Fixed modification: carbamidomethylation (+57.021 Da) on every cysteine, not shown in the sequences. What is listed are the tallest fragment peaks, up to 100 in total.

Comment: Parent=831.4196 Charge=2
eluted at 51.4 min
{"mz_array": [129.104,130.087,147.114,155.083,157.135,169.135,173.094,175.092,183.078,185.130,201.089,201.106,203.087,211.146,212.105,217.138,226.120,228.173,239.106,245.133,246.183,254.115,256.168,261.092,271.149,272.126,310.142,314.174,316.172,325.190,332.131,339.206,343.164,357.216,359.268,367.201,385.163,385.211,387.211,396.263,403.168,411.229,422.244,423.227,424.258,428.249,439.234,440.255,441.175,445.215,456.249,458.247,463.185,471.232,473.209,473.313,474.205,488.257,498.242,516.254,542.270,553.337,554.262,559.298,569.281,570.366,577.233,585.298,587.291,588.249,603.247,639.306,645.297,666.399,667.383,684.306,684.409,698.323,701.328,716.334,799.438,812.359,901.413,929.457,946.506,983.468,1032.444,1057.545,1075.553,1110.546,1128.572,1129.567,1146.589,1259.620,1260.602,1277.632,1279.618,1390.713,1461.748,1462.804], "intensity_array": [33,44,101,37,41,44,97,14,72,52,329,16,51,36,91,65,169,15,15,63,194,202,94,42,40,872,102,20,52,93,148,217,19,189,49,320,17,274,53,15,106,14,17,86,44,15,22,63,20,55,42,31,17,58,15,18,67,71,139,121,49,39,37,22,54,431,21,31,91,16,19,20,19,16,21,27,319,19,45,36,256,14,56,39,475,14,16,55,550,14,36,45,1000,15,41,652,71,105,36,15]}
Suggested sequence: EAALMAEFDNPNIVK (prob. 99%)
PTMs: none
Calculated monoisotopic mass: 1660.8131 Da
Precursor error: +7.0 ppm
Matched intensity: 83%
Bond coverage: 13 of 14
Protein: Muscle, skeletal receptor tyrosine-protein kinase (MUSK, O15146)
Location: 626-640
Species: Homo sapiens
Order taken from the database: E1-A2
Peak labels:
  129.104 y(1)-H2O
  130.087 y(1)-NH3
  147.114 y(1)
  157.135 internal-AL-CO
  173.094 a(2)
  175.092 internal-MA-CO
  183.078 b(2)-H2O
  185.130 internal-AL
  201.089 b(2)
  203.087 internal-MA
  212.105 internal-NP
  217.138 internal-LM-CO
  228.173 y(2)-H2O
  245.133 internal-LM
  246.183 y(2)
  254.115 b(3)-H2O
  256.168 internal-AAL
  272.126 b(3)
  316.172 internal-ALM
  325.190 internal-PNI
  332.131 internal-MAE
  357.216 a(4)
  359.268 y(3)
  367.201 b(4)-H2O
  385.211 b(4)
  387.211 internal-AALM
  424.258 internal-PNIV
  439.234 internal-NPNI
  441.175 internal-DNPN
  445.215 internal-LMAE
  463.185 internal-AEFD
  473.313 y(4)
  474.205 internal-FDNP
  488.257 a(5)
  498.242 b(5)-H2O
  516.254 b(5)
  553.337 y(5)-NH3
  559.298 a(6)
  569.281 b(6)-H2O
  570.366 y(5)
  587.291 b(6)
  667.383 y(6)-NH3
  684.409 y(6)
  698.323 b(7)-H2O
  716.334 b(7)
  799.438 y(7)
  946.506 y(8)
  1057.545 y(9)-H2O
  1075.553 y(9)
  1128.572 y(10)-H2O
  1129.567 y(10)-NH3
  1146.589 y(10)
  1259.620 y(11)-H2O
  1260.602 y(11)-NH3
  1277.632 y(11)
  1390.713 y(12)
  1461.748 y(13)

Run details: Taxonomy: Homo sapiens. Digestion: trypsin. Fragmentation type: HCD.